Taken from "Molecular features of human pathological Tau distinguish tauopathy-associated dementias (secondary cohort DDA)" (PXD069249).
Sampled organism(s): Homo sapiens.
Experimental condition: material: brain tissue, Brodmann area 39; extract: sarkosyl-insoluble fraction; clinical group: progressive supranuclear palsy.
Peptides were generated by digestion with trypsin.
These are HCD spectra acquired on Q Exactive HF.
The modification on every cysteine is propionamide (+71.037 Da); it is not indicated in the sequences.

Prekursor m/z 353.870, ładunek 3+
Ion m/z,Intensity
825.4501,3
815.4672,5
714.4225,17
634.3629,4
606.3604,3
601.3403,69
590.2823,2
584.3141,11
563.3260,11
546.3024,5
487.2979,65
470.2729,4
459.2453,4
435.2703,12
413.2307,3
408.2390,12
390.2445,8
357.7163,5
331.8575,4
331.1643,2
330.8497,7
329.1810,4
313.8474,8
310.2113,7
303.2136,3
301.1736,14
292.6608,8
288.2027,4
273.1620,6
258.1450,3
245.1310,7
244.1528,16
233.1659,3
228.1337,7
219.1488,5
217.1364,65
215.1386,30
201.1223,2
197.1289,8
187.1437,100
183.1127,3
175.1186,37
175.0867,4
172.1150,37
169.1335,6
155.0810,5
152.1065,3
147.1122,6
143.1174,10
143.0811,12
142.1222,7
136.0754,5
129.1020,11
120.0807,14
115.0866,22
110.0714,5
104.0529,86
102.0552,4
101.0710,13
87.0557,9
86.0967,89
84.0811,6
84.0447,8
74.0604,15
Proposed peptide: MLTINPSKR (prob. 0.99)
Modifications: none | Explained intensity: 72% | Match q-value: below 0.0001 | Protein match: Calcium/calmodulin-dependent protein kinase type II subunit alpha (CAMK2A, Q9UQM7) | Organism: Homo sapiens | Observed mass: 1058.588 Da | Residues the ladder does not order: M1-L2
Identified fragments: imm. T 74.0604 | imm. K-NH3 84.0811 | imm. L/I 86.0967 | imm. N 87.0557 | imm. M 104.0529 | y1 175.1186 | internal LT-CO 187.1437 | internal LT-H2O 197.1289 | internal LT 215.1386 | a2 217.1364 | internal IN 228.1337 | y4++ 244.1528 | b2 245.1310 | y5-NH3++ 292.6608 | y5++ 301.1736 | y2 303.2136 | internal TIN 329.1810 | y6++ 357.7163 | y3 390.2445 | y7++ 408.2390 | y4-NH3 470.2729 | y4 487.2979 | y5-NH3 584.3141 | y5 601.3403 | y6 714.4225 | y7 815.4672